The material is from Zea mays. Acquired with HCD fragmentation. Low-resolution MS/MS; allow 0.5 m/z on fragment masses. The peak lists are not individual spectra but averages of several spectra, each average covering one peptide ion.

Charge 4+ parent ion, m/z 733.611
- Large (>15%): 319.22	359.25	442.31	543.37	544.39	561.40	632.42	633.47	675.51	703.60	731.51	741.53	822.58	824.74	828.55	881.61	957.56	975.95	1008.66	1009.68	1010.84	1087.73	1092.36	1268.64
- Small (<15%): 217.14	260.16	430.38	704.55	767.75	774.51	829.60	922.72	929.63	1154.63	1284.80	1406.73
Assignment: RN[Deamidated]GITPTSELTILEHDGDSYVAEIDGK
ID confidence: confident
Calculated monoisotopic mass: 2930.4145 Da | Bonds covered: 13 of 26
Annotated peaks: y3+ = 319.22, y5+ = 561.40, y6+ = 632.42, y7+ = 731.51, y12+ = 1268.64, y13++ = 703.60, y15++ = 824.74, b4+ = 442.31, b5+ = 543.37, b7+ = 741.53, b8+ = 828.55, b9+ = 957.56, b12+ = 1284.80, b18++ = 975.95, y17-H2O++ = 922.72, b11-NH3+ = 1154.63, b19-H2O++ = 1010.84, b20-H2O++ = 1092.36, b21+++ or y14++ = 767.75, y6+ isotope = 633.47, b8+ isotope = 829.60